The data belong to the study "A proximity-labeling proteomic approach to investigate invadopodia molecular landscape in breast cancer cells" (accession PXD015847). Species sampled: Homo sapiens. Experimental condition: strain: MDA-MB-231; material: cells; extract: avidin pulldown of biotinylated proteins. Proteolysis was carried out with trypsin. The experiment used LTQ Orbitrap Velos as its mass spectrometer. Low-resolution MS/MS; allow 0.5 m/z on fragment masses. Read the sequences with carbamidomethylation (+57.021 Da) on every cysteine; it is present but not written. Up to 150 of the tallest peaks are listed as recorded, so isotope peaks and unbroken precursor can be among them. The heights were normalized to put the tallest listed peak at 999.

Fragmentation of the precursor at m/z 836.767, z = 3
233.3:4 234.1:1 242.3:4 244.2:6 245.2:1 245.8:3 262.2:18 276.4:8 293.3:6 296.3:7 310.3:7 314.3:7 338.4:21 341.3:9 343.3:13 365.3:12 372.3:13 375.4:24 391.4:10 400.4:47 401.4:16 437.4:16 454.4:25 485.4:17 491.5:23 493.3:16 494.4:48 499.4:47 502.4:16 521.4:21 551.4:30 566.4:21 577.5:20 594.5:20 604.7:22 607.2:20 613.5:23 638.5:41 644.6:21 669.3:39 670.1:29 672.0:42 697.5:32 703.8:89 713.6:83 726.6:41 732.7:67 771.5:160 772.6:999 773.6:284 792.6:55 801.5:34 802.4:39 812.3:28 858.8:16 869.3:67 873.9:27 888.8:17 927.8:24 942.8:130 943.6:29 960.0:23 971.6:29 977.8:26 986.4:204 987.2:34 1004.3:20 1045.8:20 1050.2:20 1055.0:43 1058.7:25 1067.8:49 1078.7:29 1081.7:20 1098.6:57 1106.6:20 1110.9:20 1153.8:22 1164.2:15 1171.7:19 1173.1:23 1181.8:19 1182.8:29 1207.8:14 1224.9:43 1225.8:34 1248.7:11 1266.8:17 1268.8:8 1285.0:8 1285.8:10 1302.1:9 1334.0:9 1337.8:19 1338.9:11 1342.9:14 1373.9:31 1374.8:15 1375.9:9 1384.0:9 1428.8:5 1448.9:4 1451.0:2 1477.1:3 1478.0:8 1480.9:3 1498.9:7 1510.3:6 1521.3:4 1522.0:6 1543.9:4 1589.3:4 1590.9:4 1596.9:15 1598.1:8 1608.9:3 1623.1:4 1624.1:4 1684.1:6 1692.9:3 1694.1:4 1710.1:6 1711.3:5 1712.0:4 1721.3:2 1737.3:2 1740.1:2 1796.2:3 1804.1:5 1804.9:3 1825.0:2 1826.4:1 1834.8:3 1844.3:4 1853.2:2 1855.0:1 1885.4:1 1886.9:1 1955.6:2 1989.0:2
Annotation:
375.4,y3 +LDK
971.6,y9
1224.9,y11 +PR
812.3,y15 2+
869.3,y16 2+ +N
942.8,y17 2+ +F
986.4,y18 2+ +S
1055.0,y19 2+ +H
703.8,y19 3+
732.7,y20 3+ +S
772.6,b7
494.4,b9 2+ +NT
1058.7,b10 +A
1067.8,b20 2+
1153.8,b11-H2O
773.6,b7 isotope
1225.8,y11 isotope
Top candidate: EALSHSFNTAIIPRPEGNAQLDK (confidence 99%)
Mods: none; Molecular formula: C109H174N32O36; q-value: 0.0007; From protein: Rho GTPase-activating protein 10 (ARHGAP10, A1A4S6); Organism: Homo sapiens